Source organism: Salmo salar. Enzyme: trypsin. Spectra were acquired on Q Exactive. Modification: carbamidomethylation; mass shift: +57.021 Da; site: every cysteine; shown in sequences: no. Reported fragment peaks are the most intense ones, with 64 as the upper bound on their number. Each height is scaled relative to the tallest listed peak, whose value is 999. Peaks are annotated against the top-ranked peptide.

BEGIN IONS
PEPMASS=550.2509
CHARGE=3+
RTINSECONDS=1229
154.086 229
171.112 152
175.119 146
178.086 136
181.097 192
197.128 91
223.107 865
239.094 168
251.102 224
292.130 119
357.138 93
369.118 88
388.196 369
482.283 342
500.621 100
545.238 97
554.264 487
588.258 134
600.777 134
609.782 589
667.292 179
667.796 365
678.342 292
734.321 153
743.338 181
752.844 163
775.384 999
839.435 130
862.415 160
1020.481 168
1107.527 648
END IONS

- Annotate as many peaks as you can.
  775.384 (y6); 223.107 (a2); 1107.527 (y10); 609.782 (y11-17(2+)); 554.264 (y10(2+)); 388.196 (y6(2+)); 678.342 (y5); 251.102 (b2); 743.338 (y13(2+)); 1020.481 (y9); 862.415 (y7); 734.321 (y13-18(2+)); 292.130 (internal-YQ)

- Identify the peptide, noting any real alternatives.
  YSYQSGTSPTCNRK, high, 99%

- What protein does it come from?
  Proteoglycan 4 isoform X1 (LOC106584136, A0A1S3PA95), residues 639 to 652.

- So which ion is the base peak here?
  The annotation at m/z 775.384 is y6, which stands for the last 6 residues (PTCNRK), charge 1+.

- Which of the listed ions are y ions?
  y5, y6, y7, y9, y10 and y13.

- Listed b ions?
  b2.